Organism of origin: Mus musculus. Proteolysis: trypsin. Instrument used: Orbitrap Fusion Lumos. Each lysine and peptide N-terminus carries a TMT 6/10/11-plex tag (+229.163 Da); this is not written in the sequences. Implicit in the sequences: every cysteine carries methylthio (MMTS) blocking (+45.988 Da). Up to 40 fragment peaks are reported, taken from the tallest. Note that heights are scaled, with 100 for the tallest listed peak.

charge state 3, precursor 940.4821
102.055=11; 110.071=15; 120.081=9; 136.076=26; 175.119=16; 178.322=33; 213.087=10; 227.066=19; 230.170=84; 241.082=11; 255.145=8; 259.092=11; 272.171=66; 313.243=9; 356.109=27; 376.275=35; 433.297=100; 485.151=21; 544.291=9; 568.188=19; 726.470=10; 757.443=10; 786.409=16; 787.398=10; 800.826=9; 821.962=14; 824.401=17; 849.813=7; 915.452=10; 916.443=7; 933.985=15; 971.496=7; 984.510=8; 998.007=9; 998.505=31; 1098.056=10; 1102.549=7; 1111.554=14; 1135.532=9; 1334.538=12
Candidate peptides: {"NAENAIEALKEY(ph)EPEM(ox)GK": "60%"}
Observed mass: 2818.424 Da
Peaks accounted for:
102.055,imm(E)
136.076,imm(Y)
230.170,whole tag
376.275,y1
433.297,y2
544.291,b3
824.401,y9-NH3(2+)
916.443,y11-NH3(2+)
933.985,b12-H2O(2+)
971.496,b7
998.505,b13-H2O(2+)
1111.554,b15-H2O(2+)